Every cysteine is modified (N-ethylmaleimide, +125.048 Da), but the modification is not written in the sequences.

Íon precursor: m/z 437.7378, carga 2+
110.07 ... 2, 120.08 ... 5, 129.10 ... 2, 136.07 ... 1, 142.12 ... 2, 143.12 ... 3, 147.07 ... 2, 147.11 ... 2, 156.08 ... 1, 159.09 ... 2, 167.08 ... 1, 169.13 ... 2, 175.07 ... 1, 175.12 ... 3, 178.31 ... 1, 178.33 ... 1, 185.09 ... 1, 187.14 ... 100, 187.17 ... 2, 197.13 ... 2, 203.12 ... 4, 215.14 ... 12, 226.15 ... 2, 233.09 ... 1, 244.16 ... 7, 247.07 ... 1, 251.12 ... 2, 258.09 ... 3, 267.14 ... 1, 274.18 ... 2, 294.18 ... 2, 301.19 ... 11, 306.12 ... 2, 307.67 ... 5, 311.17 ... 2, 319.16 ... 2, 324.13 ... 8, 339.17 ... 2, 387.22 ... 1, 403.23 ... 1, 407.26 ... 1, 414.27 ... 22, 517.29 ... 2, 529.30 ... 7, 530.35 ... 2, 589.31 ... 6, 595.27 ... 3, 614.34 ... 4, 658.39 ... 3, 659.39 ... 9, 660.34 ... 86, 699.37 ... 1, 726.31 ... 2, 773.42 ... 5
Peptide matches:
* TIMDIGPK - confident
Formula: C38H67N9O12S
Matched intensity: 72%
Cleavages seen: 7 of 7
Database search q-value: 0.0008
Stretches of unproven order: none
Annotation: 129.10 y1-H2O; 147.11 y1; 187.14 a2; 197.13 b2-H2O; 215.14 b2; 226.15 y2-H2O; 244.16 y2; 247.07 internal MD; 301.19 y3; 387.22 y7^2; 414.27 y4; 529.30 y5; 660.34 y6; 773.42 y7

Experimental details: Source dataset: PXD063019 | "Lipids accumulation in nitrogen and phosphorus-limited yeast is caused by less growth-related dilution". Species listed for the study: Yarrowia lipolytica and Rhodotorula toruloides. Sample details: strain: IFO0880; material: cells; method: label-free data-dependent acquisition, Orbitrap Fusion Lumos. The protein sample was treated with trypsin for digestion. Tandem mass spectra were obtained by HCD.